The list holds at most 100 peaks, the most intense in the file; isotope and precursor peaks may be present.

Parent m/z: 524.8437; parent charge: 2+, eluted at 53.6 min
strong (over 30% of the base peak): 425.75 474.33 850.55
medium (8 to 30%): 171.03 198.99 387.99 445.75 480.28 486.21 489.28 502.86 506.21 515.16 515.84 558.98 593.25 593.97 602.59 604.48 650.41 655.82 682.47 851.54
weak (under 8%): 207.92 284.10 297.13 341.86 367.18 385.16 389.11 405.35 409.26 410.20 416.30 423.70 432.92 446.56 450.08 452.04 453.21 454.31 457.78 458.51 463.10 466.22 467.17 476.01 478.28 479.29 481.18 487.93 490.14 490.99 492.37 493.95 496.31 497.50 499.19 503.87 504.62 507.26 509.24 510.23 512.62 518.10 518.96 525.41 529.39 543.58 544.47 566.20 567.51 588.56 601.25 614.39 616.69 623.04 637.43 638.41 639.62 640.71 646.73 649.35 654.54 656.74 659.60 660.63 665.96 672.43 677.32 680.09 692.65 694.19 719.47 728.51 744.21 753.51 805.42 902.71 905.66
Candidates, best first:
1. TPPAPVLLLK	confident, 98%
Modifications: none
Elemental formula: C51H89N11O12
Calculated monoisotopic mass: 1047.6692 Da
Error: +3.5 ppm
Intensity explained: 37%
Protein's organism: Acidithiobacillus caldus
Observed mass: 1047.673 Da
Labelled peaks: 171.03 [a2+], 198.99 [b2+], 367.18 [b4+], 425.75 [y8++], 474.33 [y9++], 486.21 [y4+], 515.84 [precursor-H2O++], 682.47 [y6+], 753.51 [y7+], 850.55 [y8+], 851.54 [y8+ iso1]

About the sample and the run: Biological source: Acidithiobacillus caldus. Acetone-precipitated proteins dissolved in urea/thiourea, reduced with DTT, alkylated with iodoacetamide, digested with LysC then trypsin, desalted on STAGE tips; nano-LC with a 180 min gradient, Orbitrap MS/MS, positive mode, data-dependent acquisition. Conditions of this sample: strain: DSM 8584; genome: GCF_000175575.2; setting: axenic continuous culture, 38 °C; medium: Mackintosh basal salt medium with 5 mM potassium tetrathionate, pH 2.0. Proteins were cut into peptides with trypsin. The instrument in this experiment was LTQ Orbitrap Elite; ions were fragmented by CID. Fragment tolerance: 0.5 m/z.